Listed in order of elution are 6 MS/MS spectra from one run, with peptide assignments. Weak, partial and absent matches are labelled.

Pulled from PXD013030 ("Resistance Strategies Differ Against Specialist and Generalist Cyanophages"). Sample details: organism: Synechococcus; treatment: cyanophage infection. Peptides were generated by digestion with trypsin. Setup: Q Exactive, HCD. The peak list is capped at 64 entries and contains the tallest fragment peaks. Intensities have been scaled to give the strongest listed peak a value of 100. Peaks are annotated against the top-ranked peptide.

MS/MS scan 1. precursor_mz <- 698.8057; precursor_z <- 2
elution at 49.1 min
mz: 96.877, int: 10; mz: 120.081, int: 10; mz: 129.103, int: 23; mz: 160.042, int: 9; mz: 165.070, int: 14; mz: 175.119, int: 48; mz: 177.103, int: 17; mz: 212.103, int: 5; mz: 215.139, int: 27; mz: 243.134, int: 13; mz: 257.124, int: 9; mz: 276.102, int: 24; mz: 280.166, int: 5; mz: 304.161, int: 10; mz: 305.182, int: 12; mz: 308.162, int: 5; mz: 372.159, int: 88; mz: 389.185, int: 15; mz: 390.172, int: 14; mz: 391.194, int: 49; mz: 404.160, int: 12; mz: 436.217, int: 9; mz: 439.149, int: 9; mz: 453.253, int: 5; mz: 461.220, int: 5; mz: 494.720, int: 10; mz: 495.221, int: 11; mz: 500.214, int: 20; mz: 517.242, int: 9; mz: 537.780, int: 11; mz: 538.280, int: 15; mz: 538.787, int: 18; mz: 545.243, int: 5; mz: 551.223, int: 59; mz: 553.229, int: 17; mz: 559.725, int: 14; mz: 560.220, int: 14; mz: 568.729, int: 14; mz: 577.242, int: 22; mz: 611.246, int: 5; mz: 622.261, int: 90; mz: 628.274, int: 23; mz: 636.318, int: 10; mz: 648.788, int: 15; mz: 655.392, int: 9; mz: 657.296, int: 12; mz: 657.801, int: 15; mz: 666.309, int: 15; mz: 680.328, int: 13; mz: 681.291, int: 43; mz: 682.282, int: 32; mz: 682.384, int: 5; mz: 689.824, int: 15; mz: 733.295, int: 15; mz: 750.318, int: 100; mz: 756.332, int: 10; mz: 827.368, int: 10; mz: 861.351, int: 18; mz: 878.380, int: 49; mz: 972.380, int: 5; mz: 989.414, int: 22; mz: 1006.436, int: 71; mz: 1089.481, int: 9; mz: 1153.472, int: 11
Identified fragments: 750.318 -> y6 | 622.261 -> y5 | 372.159 -> b3-H2O | 1006.436 -> y8 | 551.223 -> y4 | 878.380 -> y7 | 391.194 -> y3 | 175.119 -> y1 | 215.139 -> a2 | 276.102 -> internal M[+15.9949]Q | 628.274 -> b5-H2O | 577.242 -> y9++ | 989.414 -> y8-NH3 | 500.214 -> b4-H2O | 861.351 -> y7-NH3 | 733.295 -> y6-NH3 | 666.309 -> parent-CH4SO++ | 389.185 -> internal LM[+15.9949]Q | 568.729 -> y9-NH3++ | 390.172 -> b3 | 243.134 -> b2 | 404.160 -> internal M[+15.9949]QQ | 1153.472 -> y9 | 495.221 -> y8-H2O++ iso1 | 756.332 -> b6-H2O | 304.161 -> y2 | 494.720 -> y8-H2O++ | 827.368 -> b7-H2O | 257.124 -> internal QQ | 517.242 -> internal LM[+15.9949]QQ | 1089.481 -> y9-CH4SO | 545.243 -> y9-CH4SO++
Candidate peptides:
1. ELM[+15.9949]QQQAC[+57.0215]SER at M+1: 0.99
Elemental formula: C53H90N18O22S2; Theoretical neutral mass: 1394.5918 Da; Share of listed intensity explained: 69%; Neutral mass: 1395.597 Da (M+1 peak)

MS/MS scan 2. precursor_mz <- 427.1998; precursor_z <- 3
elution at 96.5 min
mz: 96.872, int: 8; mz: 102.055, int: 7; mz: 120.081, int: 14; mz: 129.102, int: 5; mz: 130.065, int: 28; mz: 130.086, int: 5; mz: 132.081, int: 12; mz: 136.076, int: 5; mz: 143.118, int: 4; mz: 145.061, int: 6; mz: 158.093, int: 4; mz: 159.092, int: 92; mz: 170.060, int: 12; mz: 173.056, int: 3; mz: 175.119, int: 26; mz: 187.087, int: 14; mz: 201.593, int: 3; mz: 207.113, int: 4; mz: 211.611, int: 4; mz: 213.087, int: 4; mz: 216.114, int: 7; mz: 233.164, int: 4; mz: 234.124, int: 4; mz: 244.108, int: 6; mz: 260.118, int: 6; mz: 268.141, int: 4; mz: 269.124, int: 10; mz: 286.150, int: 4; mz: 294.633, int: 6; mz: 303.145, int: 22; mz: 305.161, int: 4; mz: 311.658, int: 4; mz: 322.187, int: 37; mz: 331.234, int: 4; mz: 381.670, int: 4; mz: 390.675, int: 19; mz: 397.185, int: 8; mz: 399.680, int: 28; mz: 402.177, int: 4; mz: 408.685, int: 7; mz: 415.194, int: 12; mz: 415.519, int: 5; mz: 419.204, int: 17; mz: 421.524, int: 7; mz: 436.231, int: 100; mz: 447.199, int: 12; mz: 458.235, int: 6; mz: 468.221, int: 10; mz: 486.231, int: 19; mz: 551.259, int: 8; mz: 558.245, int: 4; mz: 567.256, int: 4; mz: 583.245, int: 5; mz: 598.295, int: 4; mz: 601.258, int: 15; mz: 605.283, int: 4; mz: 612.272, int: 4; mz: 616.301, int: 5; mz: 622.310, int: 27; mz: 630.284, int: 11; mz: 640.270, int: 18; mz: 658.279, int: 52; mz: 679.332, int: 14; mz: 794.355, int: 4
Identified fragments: 436.231 -> y3 | 159.092 -> imm. W | 658.279 -> b6 | 322.187 -> y2 | 622.310 -> y4 | 175.119 -> y1 | 303.145 -> y4-NH3++ | 486.231 -> b4 | 640.270 -> b6-H2O | 419.204 -> y3-NH3 | 601.258 -> b5 | 679.332 -> y5 | 120.081 -> imm. F | 415.194 -> b3 | 630.284 -> a6 | 468.221 -> b4-H2O | 269.124 -> b2-NH3 | 397.185 -> b3-H2O | 102.055 -> a1 | 216.114 -> internal GW-CO | 421.524 -> parent-NH3+++ | 244.108 -> internal GW | 145.061 -> internal N[+0.9840]G-CO | 458.235 -> a4 | 583.245 -> b5-H2O | 268.141 -> b2-H2O | 286.150 -> b2 | 567.256 -> y9-NH3++ | 305.161 -> y2-NH3 | 158.093 -> y1-NH3 | 794.355 -> y6 | 311.658 -> y4++ | 605.283 -> y4-NH3 | 173.056 -> internal N[+0.9840]G
Candidate peptides:
1. EREAN[+0.9840]GWNFR: 0.99
Elemental formula: C55H78N18O18; Theoretical neutral mass: 1278.5741 Da; Share of listed intensity explained: 71%; Neutral mass: 1278.578 Da

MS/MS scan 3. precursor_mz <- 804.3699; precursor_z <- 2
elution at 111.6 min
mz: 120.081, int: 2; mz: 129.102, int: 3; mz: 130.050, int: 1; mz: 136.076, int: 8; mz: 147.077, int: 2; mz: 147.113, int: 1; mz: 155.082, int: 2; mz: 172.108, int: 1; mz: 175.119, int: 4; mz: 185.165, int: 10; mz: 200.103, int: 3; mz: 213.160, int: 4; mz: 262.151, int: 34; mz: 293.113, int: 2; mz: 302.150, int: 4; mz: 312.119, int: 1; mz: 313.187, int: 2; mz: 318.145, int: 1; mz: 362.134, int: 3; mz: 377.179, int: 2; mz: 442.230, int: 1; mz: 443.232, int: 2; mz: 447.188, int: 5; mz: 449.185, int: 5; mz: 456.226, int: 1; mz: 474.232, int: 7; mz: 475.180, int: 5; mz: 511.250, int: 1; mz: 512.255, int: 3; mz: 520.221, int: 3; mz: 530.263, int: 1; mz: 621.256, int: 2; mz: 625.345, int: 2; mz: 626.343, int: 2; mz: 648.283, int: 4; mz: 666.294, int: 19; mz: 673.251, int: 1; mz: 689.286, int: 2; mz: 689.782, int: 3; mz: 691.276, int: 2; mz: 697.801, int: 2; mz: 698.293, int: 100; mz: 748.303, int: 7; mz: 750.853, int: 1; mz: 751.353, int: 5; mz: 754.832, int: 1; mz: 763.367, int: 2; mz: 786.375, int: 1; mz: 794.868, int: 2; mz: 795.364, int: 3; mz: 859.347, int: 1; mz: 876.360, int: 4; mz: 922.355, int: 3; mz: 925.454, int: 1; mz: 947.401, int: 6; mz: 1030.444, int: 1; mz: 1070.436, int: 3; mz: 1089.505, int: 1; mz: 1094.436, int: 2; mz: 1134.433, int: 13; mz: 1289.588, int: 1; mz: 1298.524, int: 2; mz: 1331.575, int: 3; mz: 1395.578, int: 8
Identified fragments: 698.293 -> y13++ | 262.151 -> y2 | 666.294 -> y13-CH4SO++ | 185.165 -> a2 | 1395.578 -> y13 | 748.303 -> y7 | 474.232 -> y4 | 947.401 -> y9 | 449.185 -> internal PGFM[+15.9949] | 648.283 -> internal PGFM[+15.9949]AQ | 213.160 -> b2 | 876.360 -> y8 | 302.150 -> internal PGF | 175.119 -> y1 | 689.782 -> y13-NH3++ | 795.364 -> parent-H2O++ | 1331.575 -> y13-CH4SO | 200.103 -> internal AQ | 520.221 -> internal PGFM[+15.9949]A | 1094.436 -> y10 | 155.082 -> internal PG | 691.276 -> y6 | 689.286 -> y13-H2O++ | 1298.524 -> y12 | 120.081 -> imm. F | 621.256 -> y11++ | 377.179 -> y3 | 754.832 -> y14++ | 1030.444 -> y10-CH4SO | 172.108 -> internal AQ-CO
Candidate peptides:
1. VIPGFM[+15.9949]AQGGC[+57.0215]PN[+0.9840]SR: 0.99
Elemental formula: C67H106N20O22S2; Theoretical neutral mass: 1606.7232 Da; Share of listed intensity explained: 74%; Neutral mass: 1606.725 Da

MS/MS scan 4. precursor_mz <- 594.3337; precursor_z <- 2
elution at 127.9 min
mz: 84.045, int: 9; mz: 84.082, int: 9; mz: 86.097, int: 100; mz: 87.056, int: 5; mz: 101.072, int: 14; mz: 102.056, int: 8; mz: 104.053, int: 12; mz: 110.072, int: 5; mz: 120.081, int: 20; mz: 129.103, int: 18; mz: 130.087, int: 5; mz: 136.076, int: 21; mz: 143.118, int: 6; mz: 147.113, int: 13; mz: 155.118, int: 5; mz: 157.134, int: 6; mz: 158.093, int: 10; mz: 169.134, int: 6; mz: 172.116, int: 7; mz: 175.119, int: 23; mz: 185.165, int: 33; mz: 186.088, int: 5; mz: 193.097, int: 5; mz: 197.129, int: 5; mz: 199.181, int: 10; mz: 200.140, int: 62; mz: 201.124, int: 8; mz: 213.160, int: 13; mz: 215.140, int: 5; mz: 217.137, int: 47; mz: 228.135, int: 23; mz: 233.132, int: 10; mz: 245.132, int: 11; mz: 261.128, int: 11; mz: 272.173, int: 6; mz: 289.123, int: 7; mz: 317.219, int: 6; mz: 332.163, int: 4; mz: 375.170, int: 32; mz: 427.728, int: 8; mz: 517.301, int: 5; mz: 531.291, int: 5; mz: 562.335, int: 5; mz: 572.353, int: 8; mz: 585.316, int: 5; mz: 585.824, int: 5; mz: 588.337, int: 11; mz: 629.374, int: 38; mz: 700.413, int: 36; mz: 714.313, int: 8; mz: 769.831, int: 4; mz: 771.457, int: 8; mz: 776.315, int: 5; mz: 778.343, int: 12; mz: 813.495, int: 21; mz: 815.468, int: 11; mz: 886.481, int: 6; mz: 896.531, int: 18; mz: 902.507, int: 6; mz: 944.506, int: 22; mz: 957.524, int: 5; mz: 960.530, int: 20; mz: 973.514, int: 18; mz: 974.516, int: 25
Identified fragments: 86.097 -> imm. L/I | 200.140 -> a2 | 629.374 -> y7 | 700.413 -> y8 | 185.165 -> internal LV-CO | 375.170 -> b3 | 228.135 -> b2 | 175.119 -> y1 | 813.495 -> y9 | 960.530 -> y10 | 896.531 -> y10-CH4SO | 213.160 -> internal LV | 104.053 -> imm. M | 261.128 -> internal IM[+15.9949] | 233.132 -> internal IM[+15.9949]-CO | 158.093 -> y1-NH3 | 572.353 -> y6 | 585.824 -> parent-NH3++ | 186.088 -> internal AGG | 562.335 -> parent-CH4SO++ | 87.056 -> a1 | 332.163 -> internal M[+15.9949]LA
Candidate peptides:
1. [+57.0215]-GIM[+15.9949]LAGGGALVR: 0.70
Neutral mass: 1186.653 Da

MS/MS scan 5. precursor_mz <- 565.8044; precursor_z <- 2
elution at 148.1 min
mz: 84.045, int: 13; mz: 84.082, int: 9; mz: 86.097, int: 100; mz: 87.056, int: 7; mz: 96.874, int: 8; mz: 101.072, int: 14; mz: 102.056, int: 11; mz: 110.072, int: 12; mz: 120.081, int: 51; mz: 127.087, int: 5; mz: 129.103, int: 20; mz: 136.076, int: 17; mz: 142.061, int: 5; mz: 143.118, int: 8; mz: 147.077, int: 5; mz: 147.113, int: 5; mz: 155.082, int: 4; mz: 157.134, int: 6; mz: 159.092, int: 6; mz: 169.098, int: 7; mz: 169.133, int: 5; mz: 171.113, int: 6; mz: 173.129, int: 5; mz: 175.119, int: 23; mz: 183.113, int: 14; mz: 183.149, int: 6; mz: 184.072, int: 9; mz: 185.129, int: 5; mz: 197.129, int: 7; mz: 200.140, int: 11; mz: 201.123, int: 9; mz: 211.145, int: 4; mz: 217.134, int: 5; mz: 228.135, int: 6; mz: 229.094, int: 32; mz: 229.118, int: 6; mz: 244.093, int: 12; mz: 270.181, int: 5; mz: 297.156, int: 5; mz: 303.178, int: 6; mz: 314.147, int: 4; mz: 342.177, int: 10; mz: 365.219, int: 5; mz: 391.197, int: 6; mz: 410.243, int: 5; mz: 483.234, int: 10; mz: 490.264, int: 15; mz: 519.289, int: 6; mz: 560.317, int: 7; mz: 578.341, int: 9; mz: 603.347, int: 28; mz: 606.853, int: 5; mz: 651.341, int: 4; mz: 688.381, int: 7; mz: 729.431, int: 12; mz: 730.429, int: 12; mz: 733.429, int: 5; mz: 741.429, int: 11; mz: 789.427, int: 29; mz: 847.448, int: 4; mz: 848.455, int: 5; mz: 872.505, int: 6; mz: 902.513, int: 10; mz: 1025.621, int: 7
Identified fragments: 86.097 -> imm. L/I | 229.094 -> b2 | 789.427 -> y6 | 603.347 -> y5 | 175.119 -> y1 | 490.264 -> y4 | 342.177 -> b3 | 902.513 -> y7 | 87.056 -> a1 | 391.197 -> y3 | 159.092 -> imm. W
Candidate peptides:
1. [+57.0215]-GNLWIVTDR: 0.70
Neutral mass: 1129.594 Da

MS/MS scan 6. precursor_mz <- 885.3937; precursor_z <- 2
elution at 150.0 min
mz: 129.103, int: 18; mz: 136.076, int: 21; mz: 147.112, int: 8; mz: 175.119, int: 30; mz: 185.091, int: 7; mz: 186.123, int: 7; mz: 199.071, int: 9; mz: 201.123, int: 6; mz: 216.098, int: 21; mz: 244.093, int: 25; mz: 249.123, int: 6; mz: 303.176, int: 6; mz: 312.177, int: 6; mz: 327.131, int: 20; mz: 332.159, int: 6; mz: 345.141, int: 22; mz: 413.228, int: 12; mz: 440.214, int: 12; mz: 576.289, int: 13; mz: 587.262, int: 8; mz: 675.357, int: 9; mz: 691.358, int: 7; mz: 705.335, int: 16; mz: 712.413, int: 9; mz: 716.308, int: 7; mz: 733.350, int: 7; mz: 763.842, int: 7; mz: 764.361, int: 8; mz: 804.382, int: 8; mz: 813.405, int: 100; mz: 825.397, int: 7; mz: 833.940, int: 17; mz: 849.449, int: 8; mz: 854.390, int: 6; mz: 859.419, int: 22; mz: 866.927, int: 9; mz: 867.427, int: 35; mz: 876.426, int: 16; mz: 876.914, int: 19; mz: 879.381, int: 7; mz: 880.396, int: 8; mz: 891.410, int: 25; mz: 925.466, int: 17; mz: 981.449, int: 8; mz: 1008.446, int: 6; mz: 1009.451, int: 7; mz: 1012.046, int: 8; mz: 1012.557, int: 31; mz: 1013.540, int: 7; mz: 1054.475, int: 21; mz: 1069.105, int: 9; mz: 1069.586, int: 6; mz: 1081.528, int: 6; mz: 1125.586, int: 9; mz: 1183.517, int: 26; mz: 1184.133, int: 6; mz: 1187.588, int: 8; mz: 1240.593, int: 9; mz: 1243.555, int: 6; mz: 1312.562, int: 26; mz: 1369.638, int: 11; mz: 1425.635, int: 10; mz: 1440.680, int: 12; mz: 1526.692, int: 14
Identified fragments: 175.119 -> y1 | 1312.562 -> y9 | 1183.517 -> y8 | 891.410 -> y6 | 244.093 -> b2 | 345.141 -> b3 | 1054.475 -> y7 | 216.098 -> a2 | 136.076 -> imm. Y | 327.131 -> b3-H2O | 705.335 -> y5 | 1526.692 -> y11 | 576.289 -> y4 | 440.214 -> b4-H2O | 413.228 -> y3 | 1425.635 -> y10 | 587.262 -> b5 | 763.842 -> y11++ | 879.381 -> b7 | 716.308 -> b6 | 312.177 -> y2
Candidate peptides:
1. [+57.0215]-GETLEEYWEYTHR: 0.70
Neutral mass: 1768.773 Da